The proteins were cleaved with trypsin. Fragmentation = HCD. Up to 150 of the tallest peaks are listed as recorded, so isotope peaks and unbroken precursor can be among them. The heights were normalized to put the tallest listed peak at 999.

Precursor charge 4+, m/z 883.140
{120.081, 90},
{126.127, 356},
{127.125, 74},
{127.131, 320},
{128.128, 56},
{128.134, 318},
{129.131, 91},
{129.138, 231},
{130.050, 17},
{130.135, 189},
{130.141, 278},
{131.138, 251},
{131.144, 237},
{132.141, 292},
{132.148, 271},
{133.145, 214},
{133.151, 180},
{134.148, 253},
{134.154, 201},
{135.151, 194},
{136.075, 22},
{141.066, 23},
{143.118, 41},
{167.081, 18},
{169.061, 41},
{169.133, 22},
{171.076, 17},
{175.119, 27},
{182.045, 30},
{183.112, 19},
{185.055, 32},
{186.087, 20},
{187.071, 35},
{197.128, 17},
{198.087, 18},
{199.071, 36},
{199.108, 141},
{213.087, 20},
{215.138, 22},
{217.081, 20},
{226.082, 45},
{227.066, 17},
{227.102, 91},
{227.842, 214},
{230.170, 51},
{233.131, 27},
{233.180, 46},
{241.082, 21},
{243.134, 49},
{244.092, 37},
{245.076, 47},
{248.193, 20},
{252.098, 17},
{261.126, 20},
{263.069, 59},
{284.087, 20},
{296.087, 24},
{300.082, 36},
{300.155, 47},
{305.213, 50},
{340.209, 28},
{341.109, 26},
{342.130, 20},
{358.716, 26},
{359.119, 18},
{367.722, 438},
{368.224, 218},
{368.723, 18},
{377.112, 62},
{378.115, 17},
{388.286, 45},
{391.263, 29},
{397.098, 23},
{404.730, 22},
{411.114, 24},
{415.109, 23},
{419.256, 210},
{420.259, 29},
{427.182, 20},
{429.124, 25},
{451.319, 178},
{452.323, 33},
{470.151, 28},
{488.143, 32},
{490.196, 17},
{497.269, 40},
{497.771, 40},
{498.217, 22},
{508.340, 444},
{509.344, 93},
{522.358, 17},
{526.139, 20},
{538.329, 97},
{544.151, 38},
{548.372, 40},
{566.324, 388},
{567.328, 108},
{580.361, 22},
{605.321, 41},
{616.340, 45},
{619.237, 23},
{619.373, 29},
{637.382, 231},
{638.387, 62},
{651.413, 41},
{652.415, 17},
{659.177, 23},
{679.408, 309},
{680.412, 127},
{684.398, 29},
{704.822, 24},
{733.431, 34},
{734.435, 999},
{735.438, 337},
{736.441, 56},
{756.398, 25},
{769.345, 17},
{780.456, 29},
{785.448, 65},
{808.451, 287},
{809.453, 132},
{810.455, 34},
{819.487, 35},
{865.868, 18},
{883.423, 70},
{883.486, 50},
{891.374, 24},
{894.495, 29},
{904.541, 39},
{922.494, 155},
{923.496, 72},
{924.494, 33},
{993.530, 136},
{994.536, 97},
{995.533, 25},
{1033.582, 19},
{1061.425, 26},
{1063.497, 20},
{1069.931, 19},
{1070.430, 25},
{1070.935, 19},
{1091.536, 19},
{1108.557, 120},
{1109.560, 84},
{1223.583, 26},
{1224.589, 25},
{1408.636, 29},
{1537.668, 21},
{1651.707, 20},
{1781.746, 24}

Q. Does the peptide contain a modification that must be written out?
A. Yes. What should be reported: a TMTpro tag on the N-terminus, phosphorylation on S9, oxidation on M17 and a TMTpro tag on K25.

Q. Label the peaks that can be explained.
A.
451.32  y1
508.34  y2
637.38  y3
734.44  y4
367.72  y4++
904.54  y6
1033.58  y7
419.26  b1
566.32  b2
679.41  b3
808.45  b4
922.49  b5
993.53  b6
1108.56  b7
1223.58  b8
619.37  y3-H2O
358.72  y4-H2O++
1091.54  b7-NH3
1651.71  b12-H3PO4
391.26  a1
538.33  a2
651.41  a3
780.46  a4
894.50  a5
186.09  internal-NA
187.07  internal-AD
199.11  internal-PE-CO
215.14  internal-LE-CO
217.08  internal-DE-CO
226.08  internal-EN-H2O
227.07  internal-DE-H2O
227.10  internal-PE
233.13  internal-M[Oxidation]I-CO
243.13  internal-LE
244.09  internal-EN
245.08  internal-DE
261.13  internal-M[Oxidation]I
263.07  internal-DM[Oxidation]
300.16  internal-IEG
341.11  internal-END-H2O
359.12  internal-END
377.11  internal-NDM[Oxidation]
490.20  internal-NDM[Oxidation]I
120.08  imm(F)
305.21  cleaved tag
126.13  tag reporter
127.13  tag reporter
127.13  tag reporter
128.13  tag reporter
128.13  tag reporter
129.13  tag reporter
129.14  tag reporter
130.14  tag reporter
130.14  tag reporter
131.14  tag reporter
131.14  tag reporter
132.14  tag reporter
132.15  tag reporter
133.15  tag reporter
133.15  tag reporter
134.15  tag reporter
134.15  tag reporter
135.15  tag reporter
368.22  y4++ isotope
368.72  y4++ 2nd isotope
378.12  internal-NDM[Oxidation] isotope
420.26  b1 isotope
452.32  y1 isotope
509.34  y2 isotope
567.33  b2 isotope
638.39  y3 isotope
652.42  a3 isotope
680.41  b3 isotope
735.44  y4 isotope
736.44  y4 2nd isotope
809.45  b4 isotope
810.46  b4 2nd isotope
923.50  b5 isotope
924.49  b5 2nd isotope
994.54  b6 isotope
995.53  b6 2nd isotope
1109.56  b7 isotope
1224.59  b8 isotope

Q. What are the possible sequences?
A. [TMTpro]-NFLENADDS[Phospho]DEDEENDM[Oxidation]IEGIPEGK[TMTpro], almost certain, 99%

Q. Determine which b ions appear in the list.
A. b1, b2, b3, b4, b5, b6, b7 and b8.